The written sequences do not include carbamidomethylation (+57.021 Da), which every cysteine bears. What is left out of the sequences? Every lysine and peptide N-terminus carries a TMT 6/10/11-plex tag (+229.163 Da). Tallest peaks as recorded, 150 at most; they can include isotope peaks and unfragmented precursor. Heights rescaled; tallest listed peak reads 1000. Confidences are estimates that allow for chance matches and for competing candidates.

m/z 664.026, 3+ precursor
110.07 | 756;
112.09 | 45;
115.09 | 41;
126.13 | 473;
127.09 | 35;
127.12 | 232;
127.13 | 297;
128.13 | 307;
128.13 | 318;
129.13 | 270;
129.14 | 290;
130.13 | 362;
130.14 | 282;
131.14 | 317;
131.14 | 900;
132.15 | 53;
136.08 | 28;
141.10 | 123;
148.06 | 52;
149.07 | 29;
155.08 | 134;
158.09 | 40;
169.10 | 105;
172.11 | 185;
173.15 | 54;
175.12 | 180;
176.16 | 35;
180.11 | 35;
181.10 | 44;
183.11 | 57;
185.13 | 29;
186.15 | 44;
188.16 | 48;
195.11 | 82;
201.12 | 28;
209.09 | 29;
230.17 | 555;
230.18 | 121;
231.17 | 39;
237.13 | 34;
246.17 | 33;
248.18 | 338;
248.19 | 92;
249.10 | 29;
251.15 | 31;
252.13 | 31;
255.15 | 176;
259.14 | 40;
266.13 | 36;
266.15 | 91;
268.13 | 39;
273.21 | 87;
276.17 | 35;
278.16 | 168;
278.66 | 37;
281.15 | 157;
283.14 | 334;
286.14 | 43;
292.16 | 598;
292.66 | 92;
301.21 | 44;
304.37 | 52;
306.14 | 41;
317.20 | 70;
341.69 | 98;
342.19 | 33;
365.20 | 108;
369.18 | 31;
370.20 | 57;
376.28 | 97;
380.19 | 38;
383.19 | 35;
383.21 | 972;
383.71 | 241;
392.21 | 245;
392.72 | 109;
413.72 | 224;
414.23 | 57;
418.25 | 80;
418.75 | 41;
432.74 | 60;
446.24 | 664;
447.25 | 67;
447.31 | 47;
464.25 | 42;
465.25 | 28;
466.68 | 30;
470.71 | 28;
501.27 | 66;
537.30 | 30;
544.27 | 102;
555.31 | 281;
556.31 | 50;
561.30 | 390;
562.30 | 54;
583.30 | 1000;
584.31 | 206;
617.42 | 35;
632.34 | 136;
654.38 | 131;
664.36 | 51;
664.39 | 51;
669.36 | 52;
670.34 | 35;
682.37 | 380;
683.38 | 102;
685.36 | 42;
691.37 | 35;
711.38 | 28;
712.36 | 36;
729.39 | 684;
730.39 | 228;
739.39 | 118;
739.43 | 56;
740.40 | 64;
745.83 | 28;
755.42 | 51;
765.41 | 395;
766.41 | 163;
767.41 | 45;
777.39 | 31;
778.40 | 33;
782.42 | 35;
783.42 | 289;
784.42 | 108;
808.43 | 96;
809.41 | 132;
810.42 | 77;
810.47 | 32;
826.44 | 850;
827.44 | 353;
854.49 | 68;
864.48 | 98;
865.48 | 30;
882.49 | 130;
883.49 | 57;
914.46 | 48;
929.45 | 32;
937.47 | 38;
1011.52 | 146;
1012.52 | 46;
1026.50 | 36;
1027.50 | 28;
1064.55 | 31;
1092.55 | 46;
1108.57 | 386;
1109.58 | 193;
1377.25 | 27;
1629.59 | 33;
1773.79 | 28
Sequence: SEHVTVPGQPPAPSTTR
Assignment confidence: 99%
Calculated mass: 1989.0482 Da
Intensity explained: 84%
Cleavages seen: 14 of 16
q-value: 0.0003
Source protein: Beta/gamma crystallin domain-containing protein 2 (CRYBG2, Q8N1P7)
Precursor neutral mass: 1989.056 Da
Stretches of unproven order: G8-Q9, S14-T15
Fragment matches: 110.07 [imm. H], 112.09 [imm. R-NH3], 126.13 [reporter ion], 127.09 [internal PG-CO], 127.12 [reporter ion], 127.13 [reporter ion], 128.13 [reporter ion], 128.13 [reporter ion], 129.13 [reporter ion], 129.14 [reporter ion], 130.13 [reporter ion], 130.14 [reporter ion], 131.14 [reporter ion], 131.14 [reporter ion], 132.15 [reporter ion iso1], 141.10 [internal PA-CO], 155.08 [internal PG], 158.09 [y1-NH3], 169.10 [internal PA], 175.12 [y1], 183.11 [internal VT-H2O], 195.11 [internal PP], 201.12 [internal VT], 230.17 [whole tag], 231.17 [whole tag iso1], 237.13 [internal HV], 259.14 [y2-NH3], 266.15 [internal PPA], 268.13 [internal PST-H2O], 276.17 [y2], 281.15 [y5++], 283.14 [internal PGQ], 286.14 [internal PST], 292.16 [b3++], 292.66 [b3++ iso1], 317.20 [b1], 341.69 [b4++], 342.19 [b4++ iso1], 365.20 [y7++], 380.19 [internal PGQP], 383.21 [b5-H2O++], 383.71 [b5-H2O++ iso1], 392.21 [b5++], 392.72 [b5++ iso1], 413.72 [y8++], 414.23 [y8++ iso1], 418.25 [a2], 432.74 [b6-H2O++], 446.24 [b2], 447.25 [b2 iso1], 464.25 [y4], 465.25 [y4 iso1], 544.27 [y5-NH3], 555.31 [a3], 556.31 [a3 iso1], 561.30 [y5], 562.30 [y5 iso1], 583.30 [b3], 584.31 [b3 iso1], 632.34 [y6], 654.38 [a4], 682.37 [b4], 683.38 [b4 iso1], 711.38 [y7-H2O], 712.36 [y7-NH3], 729.39 [y7], 730.39 [y7 iso1], 755.42 [a5], 765.41 [b5-H2O], 766.41 [b5-H2O iso1], 767.41 [b5-H2O iso2], 783.42 [b5], 784.42 [b5 iso1], 808.43 [y8-H2O], 809.41 [y8-NH3], 810.42 [y8-NH3 iso1], 826.44 [y8], 827.44 [y8 iso1], 854.49 [a6], 864.48 [b6-H2O], 865.48 [b6-H2O iso1], 882.49 [b6], 883.49 [b6 iso1], 937.47 [y9-NH3], 1011.52 [y10], 1012.52 [y10 iso1], 1108.57 [y11], 1109.58 [y11 iso1]

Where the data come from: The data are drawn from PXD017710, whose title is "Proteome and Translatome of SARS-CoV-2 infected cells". The sample was taken from Homo sapiens. Sample details: run type: fraction series; material: cells; fraction: 8. Digestion of the proteins employed trypsin. The mass spectrometer used was Q Exactive HF, with HCD as the fragmentation method.